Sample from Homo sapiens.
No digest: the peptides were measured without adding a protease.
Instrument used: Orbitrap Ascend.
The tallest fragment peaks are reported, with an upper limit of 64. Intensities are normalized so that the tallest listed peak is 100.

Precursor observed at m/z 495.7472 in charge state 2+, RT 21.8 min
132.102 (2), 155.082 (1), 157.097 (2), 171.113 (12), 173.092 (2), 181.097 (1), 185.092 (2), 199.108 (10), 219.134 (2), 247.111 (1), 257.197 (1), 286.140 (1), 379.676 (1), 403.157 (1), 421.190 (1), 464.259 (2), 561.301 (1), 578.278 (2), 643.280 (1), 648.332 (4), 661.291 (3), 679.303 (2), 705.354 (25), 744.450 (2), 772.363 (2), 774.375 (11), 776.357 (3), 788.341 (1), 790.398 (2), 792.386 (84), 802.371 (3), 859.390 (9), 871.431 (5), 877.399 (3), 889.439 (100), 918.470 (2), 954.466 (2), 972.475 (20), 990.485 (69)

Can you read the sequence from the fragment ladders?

The precursor's neutral mass is 989.480 Da, given m/z 495.7472 and charge 2+.

In the y series, reading runs from the C-terminus and begins at water plus a proton (19.018):
y1 132.102: +113.084 = L/I
y2 219.134: +87.032 = S
y? 561.301: +342.167 = a gap that fits R + W (order open)
y? 648.332: +87.031 = S
y? 705.354: +57.022 = G
y? 792.386: +87.032 = S
y? 889.439: +97.053 = P
Gap between the last y ion and the whole peptide (MH+): 101.05 = T

b series, N-terminal end first, starting from the mass of a proton (1.007):
b2 199.108: +198.101 = a gap that fits P + T (order open)
b3 286.140: +87.032 = S
b? 772.363: +486.223 = a stretch of undetermined residues
b? 859.390: +87.027 = S
Remaining mass between the last b ion and MH+ - H2O: 113.09 = L/I

Result: TPSGS<gap 342.167>SL, incomplete where a mass is shown. Mass does not tell L from I, so L stands for either.

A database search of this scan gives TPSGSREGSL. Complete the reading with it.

The gap of 342.167 is REG, calculated 342.165.
Calculated mass 989.478 Da; observed 989.480 Da.

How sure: 0.99
Annotation:
- 132.102: y1 +L
- 219.134: y2 +S
- 561.301: y5 +REG
- 648.332: y6 +S
- 705.354: y7 +G
- 792.386: y8 +S
- 889.439: y9 +P
- 199.108: b2 +TP
- 286.140: b3 +S
- 772.363: b8
- 859.390: b9 +S
- 774.375: y8-H2O
- 871.431: y9-H2O
- 181.097: b2-H2O
- 421.190: b9-H2O 2+
- 171.113: a2
- 990.485: p
- 157.097: PS-CO internal
- 185.092: PS internal